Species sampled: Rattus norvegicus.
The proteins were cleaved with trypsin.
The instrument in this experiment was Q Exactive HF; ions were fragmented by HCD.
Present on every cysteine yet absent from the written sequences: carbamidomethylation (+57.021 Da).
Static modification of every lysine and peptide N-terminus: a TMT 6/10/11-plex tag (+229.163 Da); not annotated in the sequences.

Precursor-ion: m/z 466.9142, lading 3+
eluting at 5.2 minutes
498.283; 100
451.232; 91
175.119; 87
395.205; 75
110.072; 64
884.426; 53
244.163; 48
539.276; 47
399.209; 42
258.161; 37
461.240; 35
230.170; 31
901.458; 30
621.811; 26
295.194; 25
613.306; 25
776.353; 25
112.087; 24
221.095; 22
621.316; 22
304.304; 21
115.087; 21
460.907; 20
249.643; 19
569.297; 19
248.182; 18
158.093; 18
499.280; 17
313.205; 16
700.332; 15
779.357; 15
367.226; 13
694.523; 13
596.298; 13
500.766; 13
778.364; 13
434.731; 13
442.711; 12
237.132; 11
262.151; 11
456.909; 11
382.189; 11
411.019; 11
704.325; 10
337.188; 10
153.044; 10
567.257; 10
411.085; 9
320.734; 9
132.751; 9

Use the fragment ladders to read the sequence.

The neutral mass of the precursor (m/z 466.9142, 3+) is 1397.721 Da.

y series from the C-terminal end, starting value H2O + H+ (19.018):
y1 175.119: +156.101 = R
y2 262.151: +87.032 = S
y3 399.209: +137.058 = H
y4 498.283: +99.074 = V
y5 613.306: +115.023 = D
y6 700.332: +87.026 = S
y8 884.426: +184.094 = a gap consistent with P + S
MH+ exceeds the last y ion by 514.30, corresponding to a gap consistent with E + R, or V + W, after taking off the terminal +229.16

Result: [514.30 Da][184.094 Da]SDVHSR, incomplete where a mass is shown.

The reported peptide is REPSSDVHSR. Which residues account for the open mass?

514.30 Da is [TMT6plex]-RE, whose residues add up to 514.307.
184.094 Da is PS, whose residues add up to 184.085.
Its calculated mass is 1397.721 Da, and the precursor gives 1397.721.

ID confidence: 0.99
Marked peaks: 110.072 (immonium H), 112.087 (immonium R-NH3), 158.093 (y1-NH3), 175.119 (y1), 230.170 (whole tag), 249.643 (y4^2), 258.161 (b2^2), 262.151 (y2), 399.209 (y3), 442.711 (y8^2), 451.232 (b6^2), 460.907 (parent-H2O^3), 461.240 (parent-NH3^3), 498.283 (y4), 500.766 (b7^2), 569.297 (b8^2), 613.306 (y5), 700.332 (y6), 884.426 (y8), 901.458 (b6)